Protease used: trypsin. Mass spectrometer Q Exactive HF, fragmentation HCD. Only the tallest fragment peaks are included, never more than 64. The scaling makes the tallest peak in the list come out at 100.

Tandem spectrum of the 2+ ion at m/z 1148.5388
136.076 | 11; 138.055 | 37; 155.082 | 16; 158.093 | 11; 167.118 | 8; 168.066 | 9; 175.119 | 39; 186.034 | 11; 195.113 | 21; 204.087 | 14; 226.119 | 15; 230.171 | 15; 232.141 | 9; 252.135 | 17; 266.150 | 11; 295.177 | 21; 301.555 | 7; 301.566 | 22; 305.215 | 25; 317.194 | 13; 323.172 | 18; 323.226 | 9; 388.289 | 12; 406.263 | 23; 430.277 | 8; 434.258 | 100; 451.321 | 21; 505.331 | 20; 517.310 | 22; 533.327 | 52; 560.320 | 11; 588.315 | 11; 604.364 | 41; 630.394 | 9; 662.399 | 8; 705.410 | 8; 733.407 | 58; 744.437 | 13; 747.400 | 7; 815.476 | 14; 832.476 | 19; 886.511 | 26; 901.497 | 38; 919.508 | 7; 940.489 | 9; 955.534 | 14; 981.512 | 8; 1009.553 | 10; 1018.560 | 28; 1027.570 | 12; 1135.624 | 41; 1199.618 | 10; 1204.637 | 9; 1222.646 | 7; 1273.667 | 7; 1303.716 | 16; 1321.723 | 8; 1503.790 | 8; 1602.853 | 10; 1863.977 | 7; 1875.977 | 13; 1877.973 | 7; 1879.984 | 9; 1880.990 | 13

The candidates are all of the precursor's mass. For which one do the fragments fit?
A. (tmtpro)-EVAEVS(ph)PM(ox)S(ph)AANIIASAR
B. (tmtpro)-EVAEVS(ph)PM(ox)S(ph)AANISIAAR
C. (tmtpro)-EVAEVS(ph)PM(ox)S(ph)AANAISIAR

It is B, (tmtpro)-EVAEVS(ph)PM(ox)S(ph)AANISIAAR. Match counts for b and y ions: 11 for A, 13 for B and 10 for C.

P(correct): 0.99
Identified fragments:
  158.093 y1-NH3
  175.119 y1
  305.215 intact tag
  317.194 y3
  406.263 a1
  430.277 y4
  434.258 b1
  505.331 a2
  517.310 y5
  533.327 b2
  604.364 b3
  630.394 y6
  705.410 a4
  733.407 b4
  744.437 y7
  815.476 y8
  832.476 b5
  886.511 y9
  901.497 b6-H3PO4
  955.534 y10-H3PO4
  1199.618 y12-H3PO4